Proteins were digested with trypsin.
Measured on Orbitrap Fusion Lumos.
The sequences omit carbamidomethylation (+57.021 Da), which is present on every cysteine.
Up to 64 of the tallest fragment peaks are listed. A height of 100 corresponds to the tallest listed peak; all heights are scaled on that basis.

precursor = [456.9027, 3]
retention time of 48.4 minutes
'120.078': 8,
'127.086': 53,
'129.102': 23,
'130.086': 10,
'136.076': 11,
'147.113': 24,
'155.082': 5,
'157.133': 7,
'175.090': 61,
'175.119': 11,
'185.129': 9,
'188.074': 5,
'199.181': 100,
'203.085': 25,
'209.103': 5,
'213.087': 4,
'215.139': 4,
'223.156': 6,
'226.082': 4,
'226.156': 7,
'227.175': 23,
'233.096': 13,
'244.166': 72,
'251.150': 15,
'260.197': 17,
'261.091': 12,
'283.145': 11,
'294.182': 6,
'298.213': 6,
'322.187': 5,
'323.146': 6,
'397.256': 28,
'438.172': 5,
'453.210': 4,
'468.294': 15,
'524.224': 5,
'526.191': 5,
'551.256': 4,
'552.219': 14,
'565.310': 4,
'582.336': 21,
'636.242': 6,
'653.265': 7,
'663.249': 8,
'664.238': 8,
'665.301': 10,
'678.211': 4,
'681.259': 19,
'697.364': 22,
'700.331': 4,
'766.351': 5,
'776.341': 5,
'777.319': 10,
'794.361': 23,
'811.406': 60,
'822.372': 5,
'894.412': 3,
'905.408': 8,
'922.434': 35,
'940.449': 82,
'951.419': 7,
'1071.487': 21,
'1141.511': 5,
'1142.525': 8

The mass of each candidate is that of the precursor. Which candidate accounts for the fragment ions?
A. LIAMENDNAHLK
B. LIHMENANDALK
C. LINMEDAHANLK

Result: A, LIAMENDNAHLK. The b and y ion matches total 12 for A, 4 for B and 5 for C.

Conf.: high, 99%
Annotated peaks: 199.181 [a2], 940.449 [y8], 175.090 [int AM-CO], 811.406 [y7], 922.434 [y8-H2O], 397.256 [y3], 203.085 [int AM], 147.113 [y1], 129.102 [y1-H2O], 227.175 [b2], 697.364 [y6], 1071.487 [y9], 582.336 [y5], 260.197 [y2], 251.150 [int HL], 468.294 [y4], 233.096 [int ME-CO], 261.091 [int ME], 130.086 [y1-NH3], 185.129 [int IA], 1142.525 [y10], 157.133 [int IA-CO], 298.213 [b3], 323.146 [int NAH], 223.156 [int HL-CO], 438.172 [int DNAH], 322.187 [int AHL], 209.103 [int AH], 565.310 [y5-NH3]